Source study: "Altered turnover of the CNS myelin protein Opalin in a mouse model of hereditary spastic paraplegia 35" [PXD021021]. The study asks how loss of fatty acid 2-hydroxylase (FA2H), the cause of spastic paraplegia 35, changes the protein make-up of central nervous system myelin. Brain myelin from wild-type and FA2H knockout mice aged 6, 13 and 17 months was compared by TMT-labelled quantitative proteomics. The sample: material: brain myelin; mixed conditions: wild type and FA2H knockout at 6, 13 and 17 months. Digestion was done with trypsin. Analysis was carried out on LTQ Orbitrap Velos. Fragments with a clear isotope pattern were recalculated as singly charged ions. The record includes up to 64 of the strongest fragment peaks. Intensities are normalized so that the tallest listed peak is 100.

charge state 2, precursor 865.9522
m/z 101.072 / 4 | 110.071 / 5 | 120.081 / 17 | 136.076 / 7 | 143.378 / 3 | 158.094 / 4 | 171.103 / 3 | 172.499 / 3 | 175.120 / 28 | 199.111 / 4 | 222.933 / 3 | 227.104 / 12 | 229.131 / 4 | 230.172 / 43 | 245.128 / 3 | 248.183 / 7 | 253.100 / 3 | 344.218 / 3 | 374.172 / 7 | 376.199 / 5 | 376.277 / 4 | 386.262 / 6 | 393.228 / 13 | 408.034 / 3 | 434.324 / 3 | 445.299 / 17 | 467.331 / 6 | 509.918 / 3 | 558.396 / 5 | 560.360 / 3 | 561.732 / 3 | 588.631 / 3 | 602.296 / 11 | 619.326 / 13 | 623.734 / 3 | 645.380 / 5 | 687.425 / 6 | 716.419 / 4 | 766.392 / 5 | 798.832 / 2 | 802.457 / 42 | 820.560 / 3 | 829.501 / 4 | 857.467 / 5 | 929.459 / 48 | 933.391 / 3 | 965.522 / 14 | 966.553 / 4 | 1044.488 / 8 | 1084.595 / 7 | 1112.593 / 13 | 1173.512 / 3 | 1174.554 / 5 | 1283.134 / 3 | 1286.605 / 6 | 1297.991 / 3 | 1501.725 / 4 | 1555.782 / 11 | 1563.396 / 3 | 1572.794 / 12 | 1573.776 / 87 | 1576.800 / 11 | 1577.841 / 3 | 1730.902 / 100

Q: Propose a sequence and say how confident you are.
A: SK[+229.1629]IEDYFPEFAR [99%]

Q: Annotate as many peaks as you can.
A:
* 120.081 = imm F
* 136.076 = imm Y
* 158.094 = y1-NH3
* 175.120 = y1
* 229.131 = y2-NH3
* 230.172 = intact tag
* 374.172 = internal FPE
* 376.199 = y3-NH3
* 393.228 = y3
* 445.299 = b2
* 602.296 = y5-NH3
* 619.326 = y5
* 687.425 = b4
* 766.392 = y6
* 802.457 = b5
* 929.459 = y7
* 965.522 = b6
* 1044.488 = y8
* 1084.595 = a7
* 1112.593 = b7
* 1286.605 = y10
* 1730.902 = p

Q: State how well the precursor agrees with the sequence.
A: The calculated m/z equals 865.9512; accordingly, the error equals +1.2 ppm.